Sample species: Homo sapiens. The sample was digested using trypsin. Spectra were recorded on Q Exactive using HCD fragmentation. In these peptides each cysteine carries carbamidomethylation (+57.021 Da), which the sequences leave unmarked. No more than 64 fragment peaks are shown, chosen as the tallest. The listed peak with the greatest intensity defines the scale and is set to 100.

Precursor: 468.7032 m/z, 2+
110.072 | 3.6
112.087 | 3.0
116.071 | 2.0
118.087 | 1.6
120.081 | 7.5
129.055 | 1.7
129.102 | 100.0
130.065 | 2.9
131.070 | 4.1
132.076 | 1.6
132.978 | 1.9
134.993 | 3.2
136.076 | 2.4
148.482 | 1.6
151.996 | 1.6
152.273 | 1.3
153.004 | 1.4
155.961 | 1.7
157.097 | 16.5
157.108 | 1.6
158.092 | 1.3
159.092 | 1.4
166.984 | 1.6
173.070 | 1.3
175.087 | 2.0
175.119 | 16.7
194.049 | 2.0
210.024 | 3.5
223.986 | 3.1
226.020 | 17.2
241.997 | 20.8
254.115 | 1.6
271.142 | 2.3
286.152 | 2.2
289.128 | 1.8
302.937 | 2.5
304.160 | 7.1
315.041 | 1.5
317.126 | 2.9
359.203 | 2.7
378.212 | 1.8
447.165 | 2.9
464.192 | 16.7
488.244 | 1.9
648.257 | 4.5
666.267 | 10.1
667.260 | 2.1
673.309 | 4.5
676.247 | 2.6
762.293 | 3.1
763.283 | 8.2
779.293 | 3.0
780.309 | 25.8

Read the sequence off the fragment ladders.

Precursor: m/z 468.7032; charge: 2+; neutral mass: 935.392 Da.

y ions read from the C-terminal end; the starting point is water plus a proton (19.018):
y1 175.119: +156.101 = R
y2 304.160: +129.041 = E
y3 464.192: +160.032 = C(+57.02)
y? 666.267: +202.075 = tentatively A + M, or D + S, order unknown
y? 780.309: +114.042 = N
Spacing between the final y ion and MH+: 156.09 = tentatively R, or G + V, order unknown

b ladder as read from the N-terminus, with a proton (1.007) as the base:
b? 157.097: +156.090 = tentatively R, or G + V, order unknown
b? 271.142: +114.045 = N
b? 762.293: +491.151 = a stretch that the mass alone does not identify
Taking water and the last b ion from MH+ leaves 156.10 = R

That gives [156.090 Da]N[202.075 Da]CER; these steps do not settle the rest.

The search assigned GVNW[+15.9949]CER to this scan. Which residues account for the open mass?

- GV: calculated 156.090, observed 156.090
- W[+15.9949]: calculated 202.074, observed 202.075
Whole peptide: calculated 935.392 Da, measured 935.392.

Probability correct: 90%
Fragment ions: 112.087 R-NH3 immonium; 129.102 a2; 157.097 b2; 157.108 y1-H2O; 158.092 y1-NH3; 159.092 W immonium; 175.119 y1; 254.115 b3-NH3; 271.142 b3; 286.152 y2-H2O; 289.128 int. NW[+15.9949]-CO; 304.160 y2; 317.126 int. NW[+15.9949]; 447.165 y3-NH3; 464.192 y3; 648.257 y4-H2O; 666.267 y4; 762.293 b6; 763.283 y5-NH3; 780.309 y5